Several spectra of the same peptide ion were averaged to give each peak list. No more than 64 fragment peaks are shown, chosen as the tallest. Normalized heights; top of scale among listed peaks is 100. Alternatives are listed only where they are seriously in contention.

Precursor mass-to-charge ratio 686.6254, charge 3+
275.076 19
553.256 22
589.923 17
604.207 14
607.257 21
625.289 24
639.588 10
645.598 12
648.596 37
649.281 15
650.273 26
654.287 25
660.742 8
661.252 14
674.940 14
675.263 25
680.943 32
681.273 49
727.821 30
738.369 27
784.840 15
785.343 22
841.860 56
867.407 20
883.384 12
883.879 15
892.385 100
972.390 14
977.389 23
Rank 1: NC[Carbamidomethyl]TNNFSDTHEIGSGGYGK (almost certain, 99%)
Elemental formula: C84H124N26O33S
Calculated monoisotopic mass: 2056.8545 Da
Explained intensity: 75%
Bonds covered: 10 of 18
Ions assigned: 275.08 -> b2; 553.26 -> y11++; 604.21 -> b5; 625.29 -> y7; 648.60 -> y18+++; 654.29 -> y13++; 660.74 -> b11++; 680.94 -> parent-NH3+++; 681.27 -> parent-NH3+++ iso1; 727.82 -> y14++; 738.37 -> y8; 784.84 -> y15++; 785.34 -> y15++ iso1; 841.86 -> y16++; 867.41 -> y9; 883.38 -> y17-H2O++; 883.88 -> y17-NH3++; 892.39 -> y17++; 972.39 -> y18++

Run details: Sample source (organism): Zea mays. Fragment ions were generated by CID.